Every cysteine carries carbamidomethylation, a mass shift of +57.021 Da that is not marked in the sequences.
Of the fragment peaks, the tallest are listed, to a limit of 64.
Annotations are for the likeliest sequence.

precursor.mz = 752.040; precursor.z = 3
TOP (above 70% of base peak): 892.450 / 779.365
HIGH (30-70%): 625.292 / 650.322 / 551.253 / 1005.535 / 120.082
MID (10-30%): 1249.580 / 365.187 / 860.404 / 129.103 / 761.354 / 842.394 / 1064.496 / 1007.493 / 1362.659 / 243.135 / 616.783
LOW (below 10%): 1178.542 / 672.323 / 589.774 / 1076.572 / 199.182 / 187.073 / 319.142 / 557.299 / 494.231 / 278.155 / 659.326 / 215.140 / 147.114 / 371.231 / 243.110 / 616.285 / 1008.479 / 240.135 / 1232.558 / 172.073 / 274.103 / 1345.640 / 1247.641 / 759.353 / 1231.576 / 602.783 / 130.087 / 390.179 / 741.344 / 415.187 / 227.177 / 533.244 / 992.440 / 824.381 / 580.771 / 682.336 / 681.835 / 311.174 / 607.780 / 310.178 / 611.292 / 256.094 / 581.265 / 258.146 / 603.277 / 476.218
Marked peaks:
Imm-F: 120.082
y1-H2O: 129.103
y1-NH3: 130.087
y1: 147.114
int. GN: 172.073
int. GE: 187.073
int. LI-CO: 199.182
int. EL-CO: 215.140
int. LI: 227.177
b2-H2O: 240.135
int. GNA: 243.110
int. EL: 243.135
int. GES-H2O: 256.094
b2: 258.146
int. GES: 274.103
y2: 278.155
int. FGN: 319.142
y3: 365.187
b3: 371.231
int. FGNA: 390.179
int. LGED: 415.187
y4-H2O: 476.218
y4: 494.231
y5-H2O: 533.244
y5: 551.253
b5: 557.299
b11-H2O^2+: 580.771
b11-NH3^2+: 581.265
b11^2+: 589.774
b12-H2O^2+: 616.285
b12-NH3^2+: 616.783
b12^2+: 625.292
y6: 650.322
b6: 672.323
b13^2+: 681.835
b13^2+ M+1: 682.336
b7-H2O: 741.344
b7: 759.353
y7-H2O: 761.354
y7: 779.365
b8-H2O: 842.394
b8: 860.404
y8: 892.450
y9: 1005.535
b10: 1064.496
y10: 1076.572
b11: 1178.542
b12-H2O: 1231.576
b12-NH3: 1232.558
y12: 1247.641
b12: 1249.580
b13-NH3: 1345.640
b13: 1362.659
Best match: KELGEDSTFGNALIEVGESMK
Assignment confidence: near certain, 99%
Lower-ranked matches: none
Mods: none; Elemental formula: C96H156N24O36S; Cleavages seen: 18 of 20; Organism: Homo sapiens

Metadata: This sample is of Homo sapiens origin. Tandem mass spectra were obtained by HCD.